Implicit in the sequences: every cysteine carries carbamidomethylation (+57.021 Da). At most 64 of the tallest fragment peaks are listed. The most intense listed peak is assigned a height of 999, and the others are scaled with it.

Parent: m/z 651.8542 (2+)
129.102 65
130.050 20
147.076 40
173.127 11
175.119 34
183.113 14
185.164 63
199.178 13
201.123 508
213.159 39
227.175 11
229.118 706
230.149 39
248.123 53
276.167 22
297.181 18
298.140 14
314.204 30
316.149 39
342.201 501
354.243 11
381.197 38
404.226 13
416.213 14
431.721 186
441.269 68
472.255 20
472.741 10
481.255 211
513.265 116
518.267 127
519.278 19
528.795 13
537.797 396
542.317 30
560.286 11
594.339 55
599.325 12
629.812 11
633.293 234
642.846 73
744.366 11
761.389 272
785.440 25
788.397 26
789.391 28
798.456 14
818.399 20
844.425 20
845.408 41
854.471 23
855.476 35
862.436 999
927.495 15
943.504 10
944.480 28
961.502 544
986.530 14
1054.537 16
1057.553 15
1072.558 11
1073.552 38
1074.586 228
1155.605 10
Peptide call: DILVTKDNQTR (almost certain)
Precursor mass error: -0.1 ppm; Intensity explained: 89%; Protein match: cAMP-dependent protein kinase type II-alpha regulatory subunit (PRKAR2A, P13861); Residues: 185-195
Marked peaks:
129.102 65 ?
130.050 20 ?
147.076 40 ?
173.127 11 ?
175.119 34 y1
183.113 14 ?
185.164 63 internal-LV-CO
199.178 13 internal-IL-CO
201.123 508 a2
213.159 39 internal-LV
227.175 11 internal-IL
229.118 706 b2
230.149 39 internal-TK
248.123 53 ?
276.167 22 y2
297.181 18 ?
298.140 14 ?
314.204 30 a3
316.149 39 ?
342.201 501 b3
354.243 11 ?
381.197 38 y6 2+
404.226 13 y3
416.213 14 ?
431.721 186 y7 2+
441.269 68 b4
472.255 20 y8-H2O 2+
472.741 10 y8-NH3 2+
481.255 211 y8 2+
513.265 116 ?
518.267 127 y4
519.278 19 ?
528.795 13 y9-H2O 2+
537.797 396 y9 2+
542.317 30 b5
560.286 11 ?
594.339 55 y10 2+
599.325 12 ?
629.812 11 ?
633.293 234 y5
642.846 73 p-H2O 2+
744.366 11 y6-NH3
761.389 272 y6
785.440 25 b7
788.397 26 ?
789.391 28 ?
798.456 14 ?
818.399 20 ?
844.425 20 y7-H2O
845.408 41 y7-NH3
854.471 23 ?
855.476 35 ?
862.436 999 y7
927.495 15 ?
943.504 10 ?
944.480 28 y8-NH3
961.502 544 y8
986.530 14 ?
1054.537 16 ?
1057.553 15 y9-NH3
1072.558 11 ?
1073.552 38 ?
1074.586 228 y9
1155.605 10 ?

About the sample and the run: Material from Homo sapiens was analysed. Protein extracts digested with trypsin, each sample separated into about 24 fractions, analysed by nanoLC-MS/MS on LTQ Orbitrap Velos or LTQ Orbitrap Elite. Method used for fragmentation: HCD.